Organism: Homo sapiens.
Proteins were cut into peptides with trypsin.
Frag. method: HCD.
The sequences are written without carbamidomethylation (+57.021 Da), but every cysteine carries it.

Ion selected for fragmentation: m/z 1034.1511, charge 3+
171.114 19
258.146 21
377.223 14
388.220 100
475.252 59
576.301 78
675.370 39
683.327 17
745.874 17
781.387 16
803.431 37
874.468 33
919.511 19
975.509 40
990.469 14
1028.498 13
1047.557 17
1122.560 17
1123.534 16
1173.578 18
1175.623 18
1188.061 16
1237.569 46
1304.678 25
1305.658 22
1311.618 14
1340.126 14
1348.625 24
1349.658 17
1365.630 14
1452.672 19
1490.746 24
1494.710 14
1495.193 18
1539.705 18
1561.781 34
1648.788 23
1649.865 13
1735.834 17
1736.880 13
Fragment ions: 388.22 = y4, 475.25 = y5, 576.30 = y6, 675.37 = y7, 803.43 = y8, 874.47 = y9, 975.51 = y10, 1122.56 = y11, 1237.57 = y12, 1365.63 = y13, 683.33 = y13++, 1452.67 = y14, 1539.71 = y15, 1348.63 = y26++, 171.11 = b2, 258.15 = b3, 919.51 = b9, 1047.56 = b10, 1175.62 = b11, 1304.68 = b12, 1490.75 = b14, 745.87 = b14++, 1561.78 = b15, 781.39 = b15++, 1648.79 = b16, 1735.83 = b17, 1173.58 = y12-CH4SO, 1311.62 = y25-NH3++, 1340.13 = y26-NH3++, 1028.50 = precursor-NH3+++
Proposed sequence: LGSFGSITRQQEGEASSQDM(+15.99)TAQVTSPSGK
Est. probability: 99%
Modifications: oxidation on M20 | Theoretical neutral mass: 3099.4415 Da | Mass error: -3.2 ppm | Protein's organism: Homo sapiens | Stretches of unproven order: L1-G2, G5-R9, G13-E14, P27-K30